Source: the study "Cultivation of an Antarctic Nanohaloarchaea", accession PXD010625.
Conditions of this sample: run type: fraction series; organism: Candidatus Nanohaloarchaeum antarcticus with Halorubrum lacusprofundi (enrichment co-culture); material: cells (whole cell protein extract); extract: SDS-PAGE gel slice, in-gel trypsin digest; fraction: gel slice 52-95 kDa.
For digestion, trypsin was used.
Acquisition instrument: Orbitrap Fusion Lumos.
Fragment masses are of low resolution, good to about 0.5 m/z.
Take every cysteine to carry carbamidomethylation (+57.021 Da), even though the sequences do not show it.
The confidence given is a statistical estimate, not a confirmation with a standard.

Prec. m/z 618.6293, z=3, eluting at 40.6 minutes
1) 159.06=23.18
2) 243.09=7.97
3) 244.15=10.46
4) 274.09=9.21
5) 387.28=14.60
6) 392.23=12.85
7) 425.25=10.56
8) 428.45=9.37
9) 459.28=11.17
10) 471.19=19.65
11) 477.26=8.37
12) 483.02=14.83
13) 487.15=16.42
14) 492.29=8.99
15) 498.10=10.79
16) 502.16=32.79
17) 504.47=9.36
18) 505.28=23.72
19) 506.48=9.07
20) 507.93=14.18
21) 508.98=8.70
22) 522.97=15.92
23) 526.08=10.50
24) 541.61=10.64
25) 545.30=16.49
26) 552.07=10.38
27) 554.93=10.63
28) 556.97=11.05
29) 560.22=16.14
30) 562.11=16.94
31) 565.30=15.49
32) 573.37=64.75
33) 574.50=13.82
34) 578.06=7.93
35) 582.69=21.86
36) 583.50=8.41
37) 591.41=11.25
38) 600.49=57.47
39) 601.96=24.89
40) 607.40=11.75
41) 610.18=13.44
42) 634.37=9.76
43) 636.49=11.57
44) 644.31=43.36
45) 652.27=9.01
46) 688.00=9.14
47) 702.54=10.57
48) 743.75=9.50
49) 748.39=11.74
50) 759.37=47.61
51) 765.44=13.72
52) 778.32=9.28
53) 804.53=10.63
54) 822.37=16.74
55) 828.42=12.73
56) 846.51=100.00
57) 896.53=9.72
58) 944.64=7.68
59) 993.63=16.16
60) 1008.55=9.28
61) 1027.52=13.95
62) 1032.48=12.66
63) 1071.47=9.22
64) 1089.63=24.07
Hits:
1) EMLDYLGWSDAADLVR, 0.99
Calculated monoisotopic mass: 1852.8665 Da | Cleavages seen: 10 of 15 | Precursor neutral mass: 1852.866 Da | Residues whose order the peaks leave open: E1-Y5, V15-R16
Assignments: 159.06 imm. W; 243.09 b2-H2O; 274.09 y2; 387.28 y3; 471.19 b4-H2O; 502.16 y4; 545.30 y10²⁺; 573.37 y5; 574.50 y5 13C; 601.96 y11²⁺; 644.31 y6; 652.27 b5; 759.37 y7; 765.44 b6; 822.37 b7; 846.51 y8; 1008.55 b8; 1032.48 y9; 1089.63 y10